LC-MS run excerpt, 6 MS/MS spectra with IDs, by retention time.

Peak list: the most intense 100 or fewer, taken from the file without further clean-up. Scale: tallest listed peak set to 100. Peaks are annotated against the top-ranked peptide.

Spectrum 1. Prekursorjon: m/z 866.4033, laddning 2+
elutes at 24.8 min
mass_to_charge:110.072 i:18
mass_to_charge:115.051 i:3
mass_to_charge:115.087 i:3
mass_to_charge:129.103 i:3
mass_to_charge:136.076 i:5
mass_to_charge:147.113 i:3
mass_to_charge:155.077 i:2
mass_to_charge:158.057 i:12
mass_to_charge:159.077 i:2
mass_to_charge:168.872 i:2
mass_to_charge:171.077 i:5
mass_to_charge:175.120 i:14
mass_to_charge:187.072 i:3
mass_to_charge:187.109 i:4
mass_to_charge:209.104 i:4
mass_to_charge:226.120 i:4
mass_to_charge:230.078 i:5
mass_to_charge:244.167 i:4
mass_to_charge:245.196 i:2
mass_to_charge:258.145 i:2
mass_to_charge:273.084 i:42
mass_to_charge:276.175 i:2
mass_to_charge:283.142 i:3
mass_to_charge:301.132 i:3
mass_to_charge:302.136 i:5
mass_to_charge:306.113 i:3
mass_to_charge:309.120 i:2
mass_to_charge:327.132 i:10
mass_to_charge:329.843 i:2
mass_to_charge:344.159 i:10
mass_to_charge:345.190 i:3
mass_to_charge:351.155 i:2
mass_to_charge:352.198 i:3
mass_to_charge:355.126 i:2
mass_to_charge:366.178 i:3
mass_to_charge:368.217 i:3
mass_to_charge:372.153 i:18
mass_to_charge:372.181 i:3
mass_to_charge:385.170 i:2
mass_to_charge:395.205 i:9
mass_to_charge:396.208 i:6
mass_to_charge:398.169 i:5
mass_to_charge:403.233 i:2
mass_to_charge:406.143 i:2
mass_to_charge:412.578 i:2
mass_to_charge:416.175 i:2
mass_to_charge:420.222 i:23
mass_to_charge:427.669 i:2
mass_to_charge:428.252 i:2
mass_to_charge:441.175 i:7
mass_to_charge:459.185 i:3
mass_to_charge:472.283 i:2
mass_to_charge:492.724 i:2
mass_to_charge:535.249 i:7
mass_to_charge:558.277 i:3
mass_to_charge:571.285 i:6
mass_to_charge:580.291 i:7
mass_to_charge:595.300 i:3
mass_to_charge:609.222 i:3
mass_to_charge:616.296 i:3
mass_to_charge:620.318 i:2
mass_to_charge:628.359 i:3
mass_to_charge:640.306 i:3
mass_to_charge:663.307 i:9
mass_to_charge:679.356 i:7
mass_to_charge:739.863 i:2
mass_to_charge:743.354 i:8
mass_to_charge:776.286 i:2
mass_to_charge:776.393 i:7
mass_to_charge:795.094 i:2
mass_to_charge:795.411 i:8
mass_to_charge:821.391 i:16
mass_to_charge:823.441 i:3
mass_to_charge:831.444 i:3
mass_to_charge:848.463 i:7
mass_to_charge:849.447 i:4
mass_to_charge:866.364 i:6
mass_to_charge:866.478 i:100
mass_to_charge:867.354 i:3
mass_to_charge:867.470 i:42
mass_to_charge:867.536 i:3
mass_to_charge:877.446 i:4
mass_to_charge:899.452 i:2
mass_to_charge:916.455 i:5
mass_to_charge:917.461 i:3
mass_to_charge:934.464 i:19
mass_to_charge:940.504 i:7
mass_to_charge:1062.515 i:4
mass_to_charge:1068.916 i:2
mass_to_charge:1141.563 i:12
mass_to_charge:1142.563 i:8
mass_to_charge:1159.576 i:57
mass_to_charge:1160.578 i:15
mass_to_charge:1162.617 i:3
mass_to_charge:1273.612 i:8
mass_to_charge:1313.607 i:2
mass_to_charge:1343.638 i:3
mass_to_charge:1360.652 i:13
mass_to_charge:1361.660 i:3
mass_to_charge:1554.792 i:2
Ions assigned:
175.12  y1
420.22  y4
535.25  y5
663.31  y6
776.39  y7
877.45  y8
934.46  y9
1062.52  y10
1159.58  y11
580.29  y11++
1273.61  y12
1360.65  y13
158.06  b1
273.08  b2
372.15  b3
459.19  b4
345.19  y3-H2O
916.46  y9-H2O
1141.56  y11-H2O
571.29  y11-H2O++
355.13  b3-NH3
441.18  b4-H2O
344.16  a3
159.08  int(GT)
187.11  int(VS)
226.12  int(PQ)
283.14  int(PQG)
302.14  int(DVS)
917.46  y9-H2O iso1
1142.56  y11-H2O iso1
1160.58  y11 iso1
1361.66  y13 iso1
Match: [+43.0058]-NDVSNPQGTLQDGTSR (confidence 99%)
Share of listed intensity explained: 46%; Protein's organism: Homo sapiens

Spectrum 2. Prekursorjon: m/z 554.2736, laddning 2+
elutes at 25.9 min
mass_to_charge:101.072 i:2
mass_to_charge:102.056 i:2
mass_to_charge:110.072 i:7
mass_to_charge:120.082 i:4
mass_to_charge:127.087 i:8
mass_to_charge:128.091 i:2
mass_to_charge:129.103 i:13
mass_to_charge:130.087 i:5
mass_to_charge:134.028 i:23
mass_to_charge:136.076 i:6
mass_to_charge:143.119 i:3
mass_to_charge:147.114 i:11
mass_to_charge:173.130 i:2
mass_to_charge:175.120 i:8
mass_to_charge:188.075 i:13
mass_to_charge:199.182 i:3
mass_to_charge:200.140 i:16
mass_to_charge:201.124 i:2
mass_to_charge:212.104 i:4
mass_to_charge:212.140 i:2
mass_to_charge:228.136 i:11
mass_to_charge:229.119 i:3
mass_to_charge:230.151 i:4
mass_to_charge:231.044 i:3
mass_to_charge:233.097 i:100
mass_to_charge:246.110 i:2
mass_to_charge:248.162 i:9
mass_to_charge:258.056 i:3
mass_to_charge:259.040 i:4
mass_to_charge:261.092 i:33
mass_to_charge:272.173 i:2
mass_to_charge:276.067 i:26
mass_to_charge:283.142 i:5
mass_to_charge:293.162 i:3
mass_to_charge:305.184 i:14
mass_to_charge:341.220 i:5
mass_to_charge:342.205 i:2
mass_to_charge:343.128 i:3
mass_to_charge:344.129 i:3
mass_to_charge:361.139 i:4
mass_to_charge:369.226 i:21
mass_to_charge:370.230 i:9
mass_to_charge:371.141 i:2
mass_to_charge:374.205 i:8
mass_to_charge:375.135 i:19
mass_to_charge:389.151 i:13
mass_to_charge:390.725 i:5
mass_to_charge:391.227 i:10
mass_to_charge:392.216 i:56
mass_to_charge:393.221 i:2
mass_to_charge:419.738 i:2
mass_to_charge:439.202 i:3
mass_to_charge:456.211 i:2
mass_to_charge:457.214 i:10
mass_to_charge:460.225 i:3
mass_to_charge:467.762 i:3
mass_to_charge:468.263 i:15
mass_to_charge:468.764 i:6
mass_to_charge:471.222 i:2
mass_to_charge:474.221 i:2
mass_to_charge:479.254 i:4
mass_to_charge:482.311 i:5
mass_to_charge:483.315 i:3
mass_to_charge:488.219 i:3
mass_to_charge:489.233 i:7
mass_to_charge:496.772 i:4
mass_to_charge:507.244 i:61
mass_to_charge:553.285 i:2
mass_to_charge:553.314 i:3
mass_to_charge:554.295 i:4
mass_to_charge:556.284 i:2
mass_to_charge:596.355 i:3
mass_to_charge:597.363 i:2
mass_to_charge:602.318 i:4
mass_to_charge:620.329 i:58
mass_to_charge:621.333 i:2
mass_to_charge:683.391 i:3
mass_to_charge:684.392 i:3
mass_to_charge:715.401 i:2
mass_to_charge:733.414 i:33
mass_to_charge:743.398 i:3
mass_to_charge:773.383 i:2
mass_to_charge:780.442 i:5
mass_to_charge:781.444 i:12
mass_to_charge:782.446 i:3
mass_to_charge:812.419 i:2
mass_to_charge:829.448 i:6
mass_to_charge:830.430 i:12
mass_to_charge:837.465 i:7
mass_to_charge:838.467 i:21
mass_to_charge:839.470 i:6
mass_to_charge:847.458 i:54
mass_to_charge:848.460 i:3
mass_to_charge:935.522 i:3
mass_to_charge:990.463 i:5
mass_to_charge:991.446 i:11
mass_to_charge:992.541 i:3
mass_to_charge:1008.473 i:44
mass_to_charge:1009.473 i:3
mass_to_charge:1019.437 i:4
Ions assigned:
147.11  y1
248.16  y2
305.18  y3
392.22  y4
507.24  y5
620.33  y6
733.41  y7
1008.47  y9
375.14  b3
488.22  b4
129.10  y1-H2O
130.09  y1-NH3
230.15  y2-H2O
374.21  y4-H2O
489.23  y5-H2O
602.32  y6-H2O
715.40  y7-H2O
830.43  y8-H2O
990.46  y9-H2O
991.45  y9-NH3
460.23  a4
246.11  int(SGT)
342.21  int(N[+0.9840]LI)
361.14  int(DSGT)
389.15  int(C[+57.0215]N[+0.9840]L)
393.22  y4 iso1
621.33  y6 iso1
1009.47  y9 iso1
Match: VC[+57.0215]N[+0.9840]LIDSGTK (confidence 99%)
Share of listed intensity explained: 42%; Protein's organism: Homo sapiens
Further peaks fit a co-eluting peptide: LGPGPSNLPPR/2 at m/z 552.81, with y1 175.12, y2 272.17, y3 369.23, y4 482.31, y5 596.36, y6 683.39, y7 780.44, y8 837.47

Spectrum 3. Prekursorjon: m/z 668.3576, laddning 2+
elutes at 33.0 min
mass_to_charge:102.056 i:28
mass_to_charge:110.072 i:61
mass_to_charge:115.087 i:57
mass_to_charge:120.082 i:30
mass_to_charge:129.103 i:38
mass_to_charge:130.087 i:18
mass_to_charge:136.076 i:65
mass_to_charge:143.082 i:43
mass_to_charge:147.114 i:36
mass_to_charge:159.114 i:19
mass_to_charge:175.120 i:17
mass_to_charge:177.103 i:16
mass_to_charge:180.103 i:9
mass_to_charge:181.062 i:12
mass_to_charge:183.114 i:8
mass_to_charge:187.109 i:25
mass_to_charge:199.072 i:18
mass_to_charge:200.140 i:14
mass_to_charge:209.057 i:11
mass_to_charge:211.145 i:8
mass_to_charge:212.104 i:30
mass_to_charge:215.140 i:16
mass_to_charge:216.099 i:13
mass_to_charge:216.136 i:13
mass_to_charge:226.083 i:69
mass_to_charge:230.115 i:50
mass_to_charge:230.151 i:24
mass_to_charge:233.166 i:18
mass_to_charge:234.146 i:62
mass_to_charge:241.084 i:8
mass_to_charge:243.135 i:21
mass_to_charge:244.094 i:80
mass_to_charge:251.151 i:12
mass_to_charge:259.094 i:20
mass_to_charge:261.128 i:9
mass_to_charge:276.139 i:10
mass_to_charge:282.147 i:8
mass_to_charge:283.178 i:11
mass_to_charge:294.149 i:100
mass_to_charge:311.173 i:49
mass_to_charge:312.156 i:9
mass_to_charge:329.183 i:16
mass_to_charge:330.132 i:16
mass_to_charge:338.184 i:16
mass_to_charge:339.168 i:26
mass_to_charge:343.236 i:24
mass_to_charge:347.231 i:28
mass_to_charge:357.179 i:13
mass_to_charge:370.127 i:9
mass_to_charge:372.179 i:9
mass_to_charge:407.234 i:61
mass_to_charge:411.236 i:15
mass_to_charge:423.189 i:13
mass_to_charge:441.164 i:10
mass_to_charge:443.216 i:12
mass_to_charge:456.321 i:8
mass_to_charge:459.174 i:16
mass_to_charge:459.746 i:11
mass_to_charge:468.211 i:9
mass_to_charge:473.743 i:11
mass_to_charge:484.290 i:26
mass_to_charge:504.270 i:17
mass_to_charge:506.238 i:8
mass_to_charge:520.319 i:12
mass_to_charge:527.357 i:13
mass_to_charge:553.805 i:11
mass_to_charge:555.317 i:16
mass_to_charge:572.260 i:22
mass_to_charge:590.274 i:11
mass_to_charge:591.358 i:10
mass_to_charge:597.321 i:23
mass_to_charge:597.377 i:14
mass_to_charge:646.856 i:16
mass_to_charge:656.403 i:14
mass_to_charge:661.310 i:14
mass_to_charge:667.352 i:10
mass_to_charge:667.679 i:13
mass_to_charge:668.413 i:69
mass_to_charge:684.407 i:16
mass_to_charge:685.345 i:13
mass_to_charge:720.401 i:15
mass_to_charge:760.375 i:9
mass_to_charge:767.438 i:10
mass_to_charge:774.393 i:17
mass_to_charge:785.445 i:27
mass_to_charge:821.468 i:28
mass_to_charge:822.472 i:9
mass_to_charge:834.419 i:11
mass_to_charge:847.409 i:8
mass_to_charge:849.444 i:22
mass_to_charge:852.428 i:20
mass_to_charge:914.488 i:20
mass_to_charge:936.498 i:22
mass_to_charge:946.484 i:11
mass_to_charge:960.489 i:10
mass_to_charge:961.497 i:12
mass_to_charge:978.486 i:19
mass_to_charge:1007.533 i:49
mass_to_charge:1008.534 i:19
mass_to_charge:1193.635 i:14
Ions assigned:
147.11  y1
234.15  y2
347.23  y3
484.29  y4
597.38  y5
684.41  y6
821.47  y7
411.24  y7++
936.50  y8
1007.53  y9
504.27  y9++
553.81  y10++
1193.64  y11
597.32  y11++
143.08  b1
230.12  b2
329.18  b3
852.43  b8
129.10  y1-H2O
130.09  y1-NH3
216.14  y2-H2O
459.75  y8-H2O++
212.10  b2-H2O
311.17  b3-H2O
834.42  b8-H2O
115.09  a1
338.18  int(HSL)
110.07  immonium H
822.47  y7 iso1
1008.53  y9 iso1
Match: [+43.0058]-VSVADHSLHLSK (confidence 99%)
Share of listed intensity explained: 37%; Protein's organism: Homo sapiens

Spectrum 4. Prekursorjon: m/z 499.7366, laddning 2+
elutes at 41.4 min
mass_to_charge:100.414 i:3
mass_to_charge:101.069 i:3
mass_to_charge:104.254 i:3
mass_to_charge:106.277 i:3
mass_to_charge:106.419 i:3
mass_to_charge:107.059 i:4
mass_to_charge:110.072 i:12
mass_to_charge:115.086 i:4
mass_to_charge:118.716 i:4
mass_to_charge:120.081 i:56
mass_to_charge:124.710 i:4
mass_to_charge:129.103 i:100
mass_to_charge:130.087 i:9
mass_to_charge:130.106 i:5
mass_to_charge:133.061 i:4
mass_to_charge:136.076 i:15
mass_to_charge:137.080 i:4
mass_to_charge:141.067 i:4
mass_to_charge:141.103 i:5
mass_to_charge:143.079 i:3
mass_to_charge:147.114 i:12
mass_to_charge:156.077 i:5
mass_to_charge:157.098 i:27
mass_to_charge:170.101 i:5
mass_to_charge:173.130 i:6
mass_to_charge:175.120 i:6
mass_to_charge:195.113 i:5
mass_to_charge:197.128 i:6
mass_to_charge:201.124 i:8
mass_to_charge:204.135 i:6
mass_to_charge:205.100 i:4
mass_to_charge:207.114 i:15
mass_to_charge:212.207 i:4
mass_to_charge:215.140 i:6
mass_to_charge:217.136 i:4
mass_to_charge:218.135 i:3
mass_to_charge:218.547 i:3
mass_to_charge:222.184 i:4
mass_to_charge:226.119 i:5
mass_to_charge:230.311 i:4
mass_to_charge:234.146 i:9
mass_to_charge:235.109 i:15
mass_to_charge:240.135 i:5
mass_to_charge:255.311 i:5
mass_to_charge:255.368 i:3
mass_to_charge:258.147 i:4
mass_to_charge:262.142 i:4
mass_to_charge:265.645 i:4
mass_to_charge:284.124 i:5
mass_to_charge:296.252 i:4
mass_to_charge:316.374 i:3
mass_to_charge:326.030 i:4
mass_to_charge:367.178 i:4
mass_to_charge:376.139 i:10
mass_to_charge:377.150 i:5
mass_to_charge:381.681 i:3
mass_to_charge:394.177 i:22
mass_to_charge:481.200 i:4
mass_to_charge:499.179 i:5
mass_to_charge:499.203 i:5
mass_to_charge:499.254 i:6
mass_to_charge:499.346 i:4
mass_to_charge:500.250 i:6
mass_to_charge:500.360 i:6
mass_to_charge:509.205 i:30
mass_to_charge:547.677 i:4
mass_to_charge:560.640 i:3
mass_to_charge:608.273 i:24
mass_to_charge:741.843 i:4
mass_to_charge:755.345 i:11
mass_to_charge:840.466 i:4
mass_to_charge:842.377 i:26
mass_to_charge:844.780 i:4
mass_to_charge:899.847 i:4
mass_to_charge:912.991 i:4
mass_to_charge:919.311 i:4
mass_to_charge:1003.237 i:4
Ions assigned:
147.11  y1
234.15  y2
394.18  y3
509.21  y4
608.27  y5
755.35  y6
842.38  y7
157.10  b1
130.09  y1-NH3
377.15  y3-NH3
226.12  b2-H2O
129.10  a1
207.11  int(SF-CO)
235.11  int(SF)
120.08  immonium F
130.11  a1 iso1
Match: [+43.0058]-ISFVDC[+57.0215]SK (confidence 99%)
Share of listed intensity explained: 56%; Protein's organism: Homo sapiens

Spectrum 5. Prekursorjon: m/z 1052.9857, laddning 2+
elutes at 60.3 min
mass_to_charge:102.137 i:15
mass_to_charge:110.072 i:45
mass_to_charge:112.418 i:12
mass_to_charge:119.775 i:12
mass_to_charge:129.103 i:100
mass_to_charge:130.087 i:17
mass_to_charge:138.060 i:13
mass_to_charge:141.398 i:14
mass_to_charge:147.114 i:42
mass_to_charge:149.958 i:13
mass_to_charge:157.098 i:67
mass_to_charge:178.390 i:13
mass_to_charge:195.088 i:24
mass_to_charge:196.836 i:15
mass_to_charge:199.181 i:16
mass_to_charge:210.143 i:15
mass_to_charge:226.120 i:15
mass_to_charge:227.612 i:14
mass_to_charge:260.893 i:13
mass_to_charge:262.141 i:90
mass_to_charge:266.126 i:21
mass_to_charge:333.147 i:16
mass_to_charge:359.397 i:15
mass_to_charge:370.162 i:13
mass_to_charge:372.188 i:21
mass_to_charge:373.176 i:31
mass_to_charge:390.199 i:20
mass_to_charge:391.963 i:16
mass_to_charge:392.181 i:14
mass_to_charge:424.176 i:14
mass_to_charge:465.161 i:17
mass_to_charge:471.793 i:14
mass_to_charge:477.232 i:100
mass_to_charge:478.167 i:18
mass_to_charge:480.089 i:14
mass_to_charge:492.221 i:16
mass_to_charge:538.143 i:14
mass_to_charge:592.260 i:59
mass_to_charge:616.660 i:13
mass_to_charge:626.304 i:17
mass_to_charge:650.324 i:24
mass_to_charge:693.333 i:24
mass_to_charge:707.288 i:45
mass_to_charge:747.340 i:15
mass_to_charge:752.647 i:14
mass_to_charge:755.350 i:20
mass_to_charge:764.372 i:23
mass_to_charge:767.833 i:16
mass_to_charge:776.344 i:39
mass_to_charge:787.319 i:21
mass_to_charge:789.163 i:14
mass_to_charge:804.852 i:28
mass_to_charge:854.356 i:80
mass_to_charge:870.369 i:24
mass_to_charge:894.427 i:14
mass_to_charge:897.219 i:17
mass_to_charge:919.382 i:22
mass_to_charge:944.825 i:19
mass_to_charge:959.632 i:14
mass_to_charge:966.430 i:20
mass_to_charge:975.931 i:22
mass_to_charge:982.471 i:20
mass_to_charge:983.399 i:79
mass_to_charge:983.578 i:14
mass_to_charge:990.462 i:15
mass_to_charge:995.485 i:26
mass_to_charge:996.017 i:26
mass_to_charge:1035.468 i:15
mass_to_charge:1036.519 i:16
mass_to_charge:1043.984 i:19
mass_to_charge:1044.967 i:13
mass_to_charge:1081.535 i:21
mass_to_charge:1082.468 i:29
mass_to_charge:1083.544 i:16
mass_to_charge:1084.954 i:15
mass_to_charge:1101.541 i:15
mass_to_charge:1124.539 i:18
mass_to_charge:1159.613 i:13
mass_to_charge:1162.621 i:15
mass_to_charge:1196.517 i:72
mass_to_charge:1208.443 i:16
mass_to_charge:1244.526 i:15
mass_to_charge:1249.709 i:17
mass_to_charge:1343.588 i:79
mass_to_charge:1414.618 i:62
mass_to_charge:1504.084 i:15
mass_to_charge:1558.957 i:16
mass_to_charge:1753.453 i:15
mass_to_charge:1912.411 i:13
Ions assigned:
147.11  y1
262.14  y2
390.20  y3
477.23  y4
592.26  y5
707.29  y6
854.36  y7
983.40  y8
1082.47  y9
1196.52  y10
1343.59  y11
1414.62  y12
776.34  y13++
804.85  y14++
129.10  y1-H2O
130.09  y1-NH3
372.19  y3-H2O
373.18  y3-NH3
767.83  y13-NH3++
966.43  y17-H2O++
1043.98  precursor-H2O++
195.09  int(GH)
266.13  int(GHA)
465.16  int(FDDS)
110.07  immonium H
Match: [+42.0106]-ILNNGHAFNVEFDDSQDK (confidence 99%)
Share of listed intensity explained: 51%; Protein's organism: Homo sapiens

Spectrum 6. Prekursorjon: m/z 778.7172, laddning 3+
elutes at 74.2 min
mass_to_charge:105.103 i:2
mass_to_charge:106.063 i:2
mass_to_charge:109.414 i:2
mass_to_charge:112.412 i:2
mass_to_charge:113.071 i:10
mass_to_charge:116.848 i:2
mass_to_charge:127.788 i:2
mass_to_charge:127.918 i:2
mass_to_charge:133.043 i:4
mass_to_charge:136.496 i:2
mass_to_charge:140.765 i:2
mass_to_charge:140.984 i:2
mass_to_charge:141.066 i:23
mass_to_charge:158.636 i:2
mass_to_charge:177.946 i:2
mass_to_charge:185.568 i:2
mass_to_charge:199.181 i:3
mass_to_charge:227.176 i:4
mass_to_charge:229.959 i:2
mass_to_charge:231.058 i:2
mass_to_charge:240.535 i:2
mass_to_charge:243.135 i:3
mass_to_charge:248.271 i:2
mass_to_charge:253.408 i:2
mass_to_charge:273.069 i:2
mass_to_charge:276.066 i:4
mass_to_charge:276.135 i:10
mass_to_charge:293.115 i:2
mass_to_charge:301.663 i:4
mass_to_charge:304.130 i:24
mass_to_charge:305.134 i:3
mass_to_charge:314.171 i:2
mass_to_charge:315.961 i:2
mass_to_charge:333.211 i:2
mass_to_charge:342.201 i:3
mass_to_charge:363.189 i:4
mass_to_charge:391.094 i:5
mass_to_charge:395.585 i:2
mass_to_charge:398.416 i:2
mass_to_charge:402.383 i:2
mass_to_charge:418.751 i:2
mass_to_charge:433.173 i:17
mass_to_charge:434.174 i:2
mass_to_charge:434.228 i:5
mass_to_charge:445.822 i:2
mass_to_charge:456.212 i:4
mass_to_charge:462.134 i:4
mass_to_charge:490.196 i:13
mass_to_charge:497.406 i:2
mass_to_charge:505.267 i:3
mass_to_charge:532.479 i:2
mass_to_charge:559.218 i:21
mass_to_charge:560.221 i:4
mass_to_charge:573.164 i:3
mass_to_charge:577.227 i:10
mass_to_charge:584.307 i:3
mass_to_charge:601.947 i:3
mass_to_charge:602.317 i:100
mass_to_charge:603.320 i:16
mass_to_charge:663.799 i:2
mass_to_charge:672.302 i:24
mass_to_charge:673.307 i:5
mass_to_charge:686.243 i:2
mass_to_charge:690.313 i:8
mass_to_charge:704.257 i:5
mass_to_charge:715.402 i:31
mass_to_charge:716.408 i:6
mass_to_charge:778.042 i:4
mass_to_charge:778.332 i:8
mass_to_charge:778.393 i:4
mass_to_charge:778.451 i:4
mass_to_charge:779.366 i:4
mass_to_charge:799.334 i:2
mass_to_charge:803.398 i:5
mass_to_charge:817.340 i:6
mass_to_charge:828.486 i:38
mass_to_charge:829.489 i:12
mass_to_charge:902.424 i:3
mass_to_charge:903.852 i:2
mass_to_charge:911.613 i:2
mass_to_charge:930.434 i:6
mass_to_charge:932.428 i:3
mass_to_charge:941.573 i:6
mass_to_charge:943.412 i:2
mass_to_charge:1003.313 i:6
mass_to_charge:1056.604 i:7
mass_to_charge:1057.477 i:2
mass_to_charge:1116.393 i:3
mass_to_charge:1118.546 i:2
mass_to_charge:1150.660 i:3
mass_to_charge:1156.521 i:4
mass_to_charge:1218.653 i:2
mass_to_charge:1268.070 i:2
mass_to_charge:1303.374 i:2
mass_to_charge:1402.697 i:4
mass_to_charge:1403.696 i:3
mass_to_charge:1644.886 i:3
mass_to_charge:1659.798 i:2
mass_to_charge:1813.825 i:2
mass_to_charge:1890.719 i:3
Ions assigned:
363.19  y3
434.23  y4
505.27  y5
602.32  y6
301.66  y6++
715.40  y7
828.49  y8
941.57  y9
1056.60  y10
1402.70  y13
141.07  b1
304.13  b2
433.17  b3
490.20  b4
577.23  b5
690.31  b6
803.40  b7
584.31  y6-H2O
559.22  b5-H2O
672.30  b6-H2O
113.07  a1
276.14  a2
199.18  int(IL-CO)
227.18  int(IL)
243.14  int(LE)
276.07  int(DC[+57.0215])
293.12  int(YE)
314.17  int(LEA)
342.20  int(DIL)
391.09  int(DC[+57.0215]D)
456.21  int(PAASE)
462.13  int(ADC[+57.0215]D)
133.04  immonium C(cam)
305.13  b2 iso1
434.17  b3 iso1
560.22  b5-H2O iso1
603.32  y6 iso1
673.31  b6-H2O iso1
716.41  y7 iso1
829.49  y8 iso1
1403.70  y13 iso1
Match: [+43.0058]-PYEGSILEADC[+57.0215]DILIPAASEK (confidence 99%)
Share of listed intensity explained: 74%; Protein's organism: Homo sapiens

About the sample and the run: Source organism: Homo sapiens. Recorded for this sample: clinical group: histologically normal; time: adult; material: liver; extract: basic reversed-phase peptide fractionation; method: basic reversed-phase fractionation, LTQ Orbitrap Velos; fraction: 04. The protease used was trypsin. Fragmentation: HCD.